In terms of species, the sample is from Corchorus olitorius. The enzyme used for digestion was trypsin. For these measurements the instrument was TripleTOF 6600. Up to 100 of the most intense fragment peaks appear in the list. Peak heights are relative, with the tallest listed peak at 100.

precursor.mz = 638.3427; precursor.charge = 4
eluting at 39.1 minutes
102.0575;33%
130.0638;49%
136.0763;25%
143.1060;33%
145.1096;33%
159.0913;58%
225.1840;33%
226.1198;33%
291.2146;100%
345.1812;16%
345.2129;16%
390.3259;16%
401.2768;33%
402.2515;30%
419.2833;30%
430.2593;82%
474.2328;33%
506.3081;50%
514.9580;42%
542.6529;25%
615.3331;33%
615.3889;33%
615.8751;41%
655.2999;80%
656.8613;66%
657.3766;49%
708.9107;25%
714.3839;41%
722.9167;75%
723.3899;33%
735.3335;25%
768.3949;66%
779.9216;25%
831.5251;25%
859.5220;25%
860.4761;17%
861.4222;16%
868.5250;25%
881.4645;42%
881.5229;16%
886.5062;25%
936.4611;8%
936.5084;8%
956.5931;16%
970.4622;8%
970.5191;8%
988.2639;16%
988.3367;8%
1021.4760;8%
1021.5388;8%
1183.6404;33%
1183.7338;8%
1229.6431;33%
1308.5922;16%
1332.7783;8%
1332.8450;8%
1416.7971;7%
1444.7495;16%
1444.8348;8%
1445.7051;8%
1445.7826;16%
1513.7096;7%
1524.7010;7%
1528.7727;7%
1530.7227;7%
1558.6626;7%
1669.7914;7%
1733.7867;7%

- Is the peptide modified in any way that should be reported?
  Yes. The peptide carries the following: an iTRAQ 4-plex tag on the N-terminus, an iTRAQ 4-plex tag on K5, methylthio (MMTS) blocking on C15 and an iTRAQ 4-plex tag on K18.

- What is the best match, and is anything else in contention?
  (+144.10)-AEELK(+144.10)PSWTNPQLLC(+45.99)SQK(+144.10) - very strong

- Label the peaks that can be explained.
  tag ion at 145.1096 | immonium W at 159.0913 | y1 at 291.2146 | y2-NH3 at 402.2515 | b5²⁺ at 430.2593 | b3 at 474.2328 | y3 at 506.3081 | b8²⁺ at 615.3331 | y4 at 655.2999 | b9-H2O²⁺ at 656.8613 | b10-NH3²⁺ at 714.3839 | y5 at 768.3949 | b5 at 859.5220 | y6 at 881.4645 | b10 at 1444.7495